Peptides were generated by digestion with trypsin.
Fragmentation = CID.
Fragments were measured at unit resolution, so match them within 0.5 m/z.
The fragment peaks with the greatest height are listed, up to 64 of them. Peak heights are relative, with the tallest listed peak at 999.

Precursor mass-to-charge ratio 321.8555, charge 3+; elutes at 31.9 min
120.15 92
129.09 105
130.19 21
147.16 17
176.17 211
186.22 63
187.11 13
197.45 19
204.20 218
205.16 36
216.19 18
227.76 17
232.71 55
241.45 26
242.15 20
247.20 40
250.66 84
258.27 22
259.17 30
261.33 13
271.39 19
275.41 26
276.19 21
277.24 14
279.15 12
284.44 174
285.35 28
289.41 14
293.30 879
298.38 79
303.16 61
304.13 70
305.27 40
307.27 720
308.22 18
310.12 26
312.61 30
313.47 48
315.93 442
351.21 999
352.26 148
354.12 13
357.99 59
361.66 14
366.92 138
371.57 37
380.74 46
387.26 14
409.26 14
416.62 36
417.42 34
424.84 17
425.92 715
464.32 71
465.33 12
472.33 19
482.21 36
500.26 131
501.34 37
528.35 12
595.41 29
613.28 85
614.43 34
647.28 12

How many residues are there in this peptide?
8 residues in total.

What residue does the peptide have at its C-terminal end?
Lysine (K)

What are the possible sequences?
LKEELFGK
Estimated confidence: confident, 99%
Also possible: n/a

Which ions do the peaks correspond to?
mz,ion
351.21,y3
307.27,b5^2
425.92,y7^2
315.93,prec-18^3
204.20,y2
176.17,y3^2
284.44,y7^3
352.26,y3+i
500.26,b4
129.09,y1-18
120.15,immonium F
613.28,b5
250.66,b4^2
464.32,y4
232.71,y4^2
380.74,b6^2
501.34,b4+i
614.43,b5+i
465.33,y4+i

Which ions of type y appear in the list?
y2, y3, y4 and y7.

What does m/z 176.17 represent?
The ion y3^2 gives the peak at m/z 176.17; it corresponds to the last 3 residues (FGK), charge 2+.

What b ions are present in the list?
b4, b5 and b6.

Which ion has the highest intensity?
For m/z 351.21, the assignment is y3: the last 3 residues (FGK), charge 1+.